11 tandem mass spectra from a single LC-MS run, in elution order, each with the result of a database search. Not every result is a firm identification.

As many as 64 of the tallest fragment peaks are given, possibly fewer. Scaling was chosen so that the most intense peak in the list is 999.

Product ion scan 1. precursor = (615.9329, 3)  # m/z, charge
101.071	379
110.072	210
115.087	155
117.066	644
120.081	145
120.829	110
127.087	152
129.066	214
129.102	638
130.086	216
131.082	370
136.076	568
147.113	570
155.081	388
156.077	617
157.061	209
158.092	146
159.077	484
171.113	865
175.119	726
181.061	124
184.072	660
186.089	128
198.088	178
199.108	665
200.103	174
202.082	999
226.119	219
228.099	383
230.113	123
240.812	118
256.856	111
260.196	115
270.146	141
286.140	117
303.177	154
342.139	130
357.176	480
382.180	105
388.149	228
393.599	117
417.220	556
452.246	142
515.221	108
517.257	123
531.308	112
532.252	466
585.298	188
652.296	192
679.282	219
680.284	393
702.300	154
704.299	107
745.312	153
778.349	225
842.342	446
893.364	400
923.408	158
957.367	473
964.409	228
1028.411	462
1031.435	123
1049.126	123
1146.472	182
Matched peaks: 101.07 Imm-Q; 110.07 Imm-H; 129.10 y1-H2O; 130.09 y1-NH3; 147.11 y1; 171.11 a2; 184.07 internal-SGG-H2O; 199.11 b2; 202.08 internal-SGG; 230.11 internal-AAS; 270.15 b3; 357.18 b4; 388.15 internal-ADSN; 679.28 y13-H2O²⁺; 702.30 y6; 745.31 y15²⁺; 1031.44 y9; 1146.47 y10
Sequence: [Delta:H(2)C(2)]-TAASGGSAADSNQDSDTHK
Estimated confidence: 40%

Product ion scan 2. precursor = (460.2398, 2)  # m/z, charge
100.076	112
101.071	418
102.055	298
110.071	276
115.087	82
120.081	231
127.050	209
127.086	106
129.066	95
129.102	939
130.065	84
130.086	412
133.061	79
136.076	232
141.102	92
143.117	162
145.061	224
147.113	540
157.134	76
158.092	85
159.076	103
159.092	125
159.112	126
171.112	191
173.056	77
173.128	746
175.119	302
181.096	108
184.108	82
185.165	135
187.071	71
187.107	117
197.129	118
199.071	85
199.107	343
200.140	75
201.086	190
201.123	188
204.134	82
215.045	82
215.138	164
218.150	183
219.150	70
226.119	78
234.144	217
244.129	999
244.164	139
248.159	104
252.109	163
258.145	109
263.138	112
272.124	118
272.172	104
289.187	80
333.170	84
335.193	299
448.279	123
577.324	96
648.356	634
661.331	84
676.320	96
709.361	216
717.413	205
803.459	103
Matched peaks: 102.06 Imm-E; 129.10 y1-H2O; 130.09 y1-NH3; 145.06 a1; 147.11 y1; 173.06 b1; 234.14 y2; 244.13 a2; 272.12 b2; 335.19 y3; 448.28 y4; 577.32 y5; 648.36 y6
Sequence: [Carbamidomethyl]-DVAEITSK
Estimated confidence: 80%
Other possibilities: D[Carbamidomethyl]VAEITSK (5%)
Too few site-determining ions to place the modification firmly.

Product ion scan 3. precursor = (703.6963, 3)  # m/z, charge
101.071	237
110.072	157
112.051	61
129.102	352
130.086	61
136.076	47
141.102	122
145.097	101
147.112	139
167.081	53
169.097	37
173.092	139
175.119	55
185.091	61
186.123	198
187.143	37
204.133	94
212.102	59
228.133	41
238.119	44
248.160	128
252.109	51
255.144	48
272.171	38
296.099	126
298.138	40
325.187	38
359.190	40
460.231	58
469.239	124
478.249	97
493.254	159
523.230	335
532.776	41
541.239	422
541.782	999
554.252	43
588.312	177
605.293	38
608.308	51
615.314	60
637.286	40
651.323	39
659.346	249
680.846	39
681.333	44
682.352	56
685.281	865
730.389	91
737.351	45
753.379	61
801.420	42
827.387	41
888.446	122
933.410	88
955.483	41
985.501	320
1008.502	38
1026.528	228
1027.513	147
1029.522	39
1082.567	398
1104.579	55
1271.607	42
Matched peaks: 141.10 internal-AP-CO; 145.10 internal-AT-CO; 167.08 internal-PS-H2O; 169.10 internal-AP; 173.09 internal-AT; 175.12 y1; 185.09 internal-PS; 255.14 y2-NH3; 272.17 y2; 298.14 internal-APE; 469.24 b11-H2O²⁺; 478.25 b11²⁺; 493.25 y11²⁺; 532.78 y12-H2O²⁺; 541.78 y12²⁺; 588.31 y6; 608.31 b7-NH3; 659.35 y7; 680.85 b16-H2O²⁺; 681.33 b16-NH3²⁺; 682.35 b8; 730.39 y8; 753.38 b9; 801.42 y9; 888.45 y10; 955.48 b11; 985.50 y11; 1008.50 b12-H2O; 1026.53 b12; 1082.57 y12
Sequence: KAPEAGAGATTAPPSAAAGSTAPR picked at isotope +1
Estimated confidence: 99%
Modifications: none | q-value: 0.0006

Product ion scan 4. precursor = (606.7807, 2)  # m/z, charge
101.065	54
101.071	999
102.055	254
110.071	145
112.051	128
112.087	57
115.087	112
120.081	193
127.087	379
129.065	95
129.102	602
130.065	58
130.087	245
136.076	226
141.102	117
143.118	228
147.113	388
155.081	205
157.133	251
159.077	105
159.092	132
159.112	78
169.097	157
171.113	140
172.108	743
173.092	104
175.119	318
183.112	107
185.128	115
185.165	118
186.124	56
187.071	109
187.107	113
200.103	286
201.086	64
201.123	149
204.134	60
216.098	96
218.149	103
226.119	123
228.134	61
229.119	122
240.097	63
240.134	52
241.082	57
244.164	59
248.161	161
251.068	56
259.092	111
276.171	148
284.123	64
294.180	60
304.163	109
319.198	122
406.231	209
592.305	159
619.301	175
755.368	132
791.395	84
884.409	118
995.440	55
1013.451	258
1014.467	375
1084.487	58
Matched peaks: 101.07 a1; 102.06 Imm-E; 129.07 b1; 129.10 y1-H2O; 130.09 y1-NH3; 136.08 Imm-Y; 147.11 y1; 155.08 internal-AT-H2O; 159.08 internal-SA; 159.09 Imm-W; 172.11 a2; 173.09 internal-AT; 200.10 b2; 201.09 internal-AE; 241.08 internal-EE-H2O; 248.16 y2; 259.09 internal-EE; 319.20 y3; 406.23 y4; 592.31 y5; 755.37 y6; 884.41 y7; 995.44 y8-H2O; 1013.45 y8; 1084.49 y9
Sequence: [Carbamidomethyl]-AAEEYWSATK
Estimated confidence: 85%
Modifications: carbamidomethylation on the N-terminus | Error: +0.8 ppm | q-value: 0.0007

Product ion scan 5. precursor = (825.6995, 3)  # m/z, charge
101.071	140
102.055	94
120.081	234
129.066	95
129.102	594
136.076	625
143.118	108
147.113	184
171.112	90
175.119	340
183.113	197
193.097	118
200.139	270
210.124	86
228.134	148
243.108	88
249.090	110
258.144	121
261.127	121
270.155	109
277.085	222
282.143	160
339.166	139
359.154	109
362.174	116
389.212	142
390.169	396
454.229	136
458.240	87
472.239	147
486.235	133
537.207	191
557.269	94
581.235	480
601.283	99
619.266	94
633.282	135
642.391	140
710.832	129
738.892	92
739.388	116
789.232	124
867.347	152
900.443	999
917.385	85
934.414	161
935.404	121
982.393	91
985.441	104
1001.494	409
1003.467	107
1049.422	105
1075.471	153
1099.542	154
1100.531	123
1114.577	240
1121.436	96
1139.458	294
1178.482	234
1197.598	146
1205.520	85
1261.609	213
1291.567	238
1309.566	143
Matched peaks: 101.07 a1; 102.06 Imm-E; 120.08 Imm-F; 129.10 y1-H2O; 136.08 Imm-Y; 147.11 y1; 200.14 a2; 210.12 b2-H2O; 228.13 b2; 258.14 y2-NH3; 282.14 b3-NH3; 339.17 b4-NH3; 389.21 y3; 486.24 b5-NH3; 557.27 b6-NH3; 633.28 y5; 867.35 y7; 985.44 b10-NH3; 1121.44 y10-H2O; 1139.46 y10; 1205.52 b12-NH3; 1291.57 y12-H2O; 1309.57 y12
Sequence: QVAGFAENQGYGLGTNSM[Oxidation]DENQK picked at isotope +1
Estimated confidence: 75%
Other possibilities: QVAGFAEN[Deamidated]QGYGLGTNSM[Oxidation]DENQK (10%)
The 1 Da shift has two readings: isotope or deamidation.

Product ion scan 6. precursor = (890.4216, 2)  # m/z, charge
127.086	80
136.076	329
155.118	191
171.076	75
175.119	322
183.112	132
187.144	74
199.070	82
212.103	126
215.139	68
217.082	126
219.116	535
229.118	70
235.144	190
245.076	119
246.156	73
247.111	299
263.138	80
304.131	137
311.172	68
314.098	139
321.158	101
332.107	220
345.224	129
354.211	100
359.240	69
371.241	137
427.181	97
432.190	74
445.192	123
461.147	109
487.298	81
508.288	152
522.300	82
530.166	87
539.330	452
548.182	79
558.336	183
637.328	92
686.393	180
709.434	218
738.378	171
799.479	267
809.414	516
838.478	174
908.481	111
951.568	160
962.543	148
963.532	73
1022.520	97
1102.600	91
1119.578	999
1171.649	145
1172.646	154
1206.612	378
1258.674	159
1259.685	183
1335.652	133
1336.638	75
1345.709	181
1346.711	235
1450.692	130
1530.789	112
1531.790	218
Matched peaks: 136.08 Imm-Y; 175.12 y1; 229.12 b2; 311.17 internal-PNV; 314.10 internal-N[Deamidated]TD-H2O; 332.11 internal-N[Deamidated]TD; 345.22 y3; 427.18 b4-H2O; 445.19 b4; 461.15 internal-N[Deamidated]TDE; 508.29 y4; 637.33 y5; 738.38 y6; 809.41 y7; 908.48 y8; 1022.52 y9; 1119.58 y10; 1206.61 y11; 1335.65 y12
Sequence: LN[Deamidated]TDESPNVATEYGIR
Estimated confidence: 98%
Modifications: deamidation on N2 | Error: -2.0 ppm | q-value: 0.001

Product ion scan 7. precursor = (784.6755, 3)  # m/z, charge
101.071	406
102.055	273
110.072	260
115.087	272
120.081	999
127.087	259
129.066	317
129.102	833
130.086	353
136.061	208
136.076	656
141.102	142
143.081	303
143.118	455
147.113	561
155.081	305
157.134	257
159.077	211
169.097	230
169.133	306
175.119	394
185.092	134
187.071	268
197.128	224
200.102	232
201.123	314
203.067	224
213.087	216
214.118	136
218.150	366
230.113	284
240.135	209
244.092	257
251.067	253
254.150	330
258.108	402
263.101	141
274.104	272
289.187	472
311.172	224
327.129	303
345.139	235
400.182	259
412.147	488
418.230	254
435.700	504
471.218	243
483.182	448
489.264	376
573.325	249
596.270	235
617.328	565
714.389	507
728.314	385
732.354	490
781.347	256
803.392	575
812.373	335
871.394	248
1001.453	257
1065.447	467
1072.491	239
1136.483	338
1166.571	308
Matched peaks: 101.07 a1; 102.06 Imm-E; 129.10 y1-H2O; 130.09 y1-NH3; 147.11 y1; 200.10 b2; 201.12 y2-NH3; 218.15 y2; 230.11 internal-SAA; 244.09 internal-ADG; 258.11 internal-DAA; 274.10 internal-DSA; 289.19 y3; 345.14 internal-DSAA; 412.15 b4-NH3; 418.23 y4; 483.18 b5-NH3; 489.26 y5; 596.27 y13²⁺; 617.33 y7; 728.31 b7; 732.35 y8; 803.39 y9
Sequence: QANDALDSAASDAADMADGAAEAAK picked at isotope +2
Estimated confidence: 85%
Modifications: none | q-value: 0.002

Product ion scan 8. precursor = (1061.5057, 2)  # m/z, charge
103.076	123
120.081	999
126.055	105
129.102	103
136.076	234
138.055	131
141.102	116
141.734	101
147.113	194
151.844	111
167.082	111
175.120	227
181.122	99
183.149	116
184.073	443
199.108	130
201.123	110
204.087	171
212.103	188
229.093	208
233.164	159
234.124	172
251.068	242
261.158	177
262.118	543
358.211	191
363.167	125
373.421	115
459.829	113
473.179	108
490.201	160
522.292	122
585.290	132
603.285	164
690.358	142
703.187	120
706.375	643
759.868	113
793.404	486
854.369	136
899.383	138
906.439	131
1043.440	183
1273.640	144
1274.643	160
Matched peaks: 120.08 Imm-F; 129.10 y1-H2O; 136.08 Imm-Y; 147.11 y1; 201.12 internal-IS; 229.09 internal-NN; 233.16 internal-FL-CO; 234.12 a2; 261.16 internal-FL; 262.12 b2; 473.18 b4-NH3; 490.20 b4; 522.29 y4; 603.29 b5; 706.38 y6; 793.40 y7; 1273.64 y11; 1274.64 y11 iso1
Sequence: NFNNIEDGFYISPSFLDK picked at isotope +2
Estimated confidence: 90%
Modifications: none | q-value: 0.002

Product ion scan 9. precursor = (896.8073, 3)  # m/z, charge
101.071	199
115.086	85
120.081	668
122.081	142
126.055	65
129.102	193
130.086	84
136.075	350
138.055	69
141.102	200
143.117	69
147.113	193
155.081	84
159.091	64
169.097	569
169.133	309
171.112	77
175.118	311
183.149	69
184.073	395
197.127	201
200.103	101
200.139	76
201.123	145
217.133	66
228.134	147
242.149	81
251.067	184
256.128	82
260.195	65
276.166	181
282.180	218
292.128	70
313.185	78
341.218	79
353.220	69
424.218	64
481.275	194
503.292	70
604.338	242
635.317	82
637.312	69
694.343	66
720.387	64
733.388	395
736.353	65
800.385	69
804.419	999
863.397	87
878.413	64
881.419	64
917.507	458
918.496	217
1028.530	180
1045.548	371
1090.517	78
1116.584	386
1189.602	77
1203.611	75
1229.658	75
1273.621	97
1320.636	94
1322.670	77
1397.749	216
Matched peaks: 101.07 Imm-Q; 120.08 Imm-F; 141.10 internal-PA-CO; 169.10 internal-PA; 175.12 y1; 200.10 internal-AQ; 200.14 internal-LN-CO; 201.12 internal-LS; 228.13 internal-LN; 242.15 internal-QL; 256.13 internal-SPA; 276.17 y2; 282.18 internal-PAL; 292.13 b3; 313.19 internal-LAQ; 341.22 internal-LNL; 353.22 internal-PALA; 481.28 internal-PALAQ; 503.29 y4; 604.34 y5; 733.39 y6; 804.42 y7; 863.40 b8; 917.51 y8; 1028.53 y9-NH3; 1045.55 y9; 1090.52 b10; 1116.58 y10; 1203.61 b11; 1273.62 b12-NH3; 1397.75 y13
Sequence: FGSPFAQQLNLSPALAQLAETQVTR picked at isotope +1
Estimated confidence: 95%
Modifications: none | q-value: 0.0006

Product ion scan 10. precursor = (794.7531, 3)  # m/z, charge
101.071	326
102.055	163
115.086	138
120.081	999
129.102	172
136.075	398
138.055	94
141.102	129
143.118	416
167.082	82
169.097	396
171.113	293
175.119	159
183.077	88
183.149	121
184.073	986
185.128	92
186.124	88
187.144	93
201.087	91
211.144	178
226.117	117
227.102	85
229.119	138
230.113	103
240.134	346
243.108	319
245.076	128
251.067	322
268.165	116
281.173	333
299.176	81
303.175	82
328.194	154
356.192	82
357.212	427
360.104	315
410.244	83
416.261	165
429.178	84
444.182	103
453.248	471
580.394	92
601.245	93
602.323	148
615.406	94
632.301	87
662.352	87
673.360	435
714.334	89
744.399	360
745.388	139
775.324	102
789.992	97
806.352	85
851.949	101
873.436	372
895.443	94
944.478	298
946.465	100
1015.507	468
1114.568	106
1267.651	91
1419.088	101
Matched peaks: 101.07 a2; 102.06 Imm-E; 175.12 y1; 243.11 b3; 303.18 y2; 328.19 a4; 356.19 b4; 416.26 y3; 602.32 y5; 673.36 y6; 744.40 y7; 873.44 y8; 944.48 y9; 1015.51 y10; 1114.57 y11; 1267.65 b13
Sequence: AGNLVGNVEALTQVAAEAAADIQR picked at isotope +1
Estimated confidence: 98%
Modifications: none | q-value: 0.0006

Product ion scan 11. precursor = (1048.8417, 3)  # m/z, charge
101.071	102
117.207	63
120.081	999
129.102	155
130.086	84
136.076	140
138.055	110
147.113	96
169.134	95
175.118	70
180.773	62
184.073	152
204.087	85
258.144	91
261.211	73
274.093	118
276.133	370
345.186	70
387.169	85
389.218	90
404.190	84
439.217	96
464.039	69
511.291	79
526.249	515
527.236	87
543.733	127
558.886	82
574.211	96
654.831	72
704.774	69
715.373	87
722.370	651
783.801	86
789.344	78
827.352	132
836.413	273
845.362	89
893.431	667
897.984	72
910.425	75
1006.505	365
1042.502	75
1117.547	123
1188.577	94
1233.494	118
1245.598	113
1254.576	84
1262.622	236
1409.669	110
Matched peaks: 101.07 Imm-Q; 120.08 Imm-F; 129.10 y1-H2O; 130.09 y1-NH3; 136.08 Imm-Y; 147.11 y1; 258.14 y2-H2O; 276.13 internal-FQ; 389.22 internal-LFQ; 404.19 internal-FQQ; 439.22 y3; 526.25 y4; 574.21 b7; 722.37 y6; 827.35 b10-H2O; 836.41 y7; 845.36 b10; 893.43 y8; 1006.51 y9; 1042.50 precursor-H2O³⁺; 1117.55 y10-NH3; 1245.60 y11-NH3; 1262.62 y11
Sequence: AADSGGDGTISATELFQLFQQLGNPVSYEK picked at isotope +1
Estimated confidence: 80%
Other possibilities: AADSGGDGTISATELFQ[Deamidated]LFQQLGNPVSYEK (5%)
The 1 Da shift has two readings: isotope or deamidation.

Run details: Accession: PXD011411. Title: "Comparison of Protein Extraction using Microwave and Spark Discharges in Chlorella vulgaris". The sample is from Chlorella vulgaris. Conditions of this sample: material: whole cells; treatment: spark discharge; extract: pellet; time: directly processed. Proteolytic enzyme: trypsin. The peptide ions were fragmented by HCD; the mass spectrometer was Q Exactive.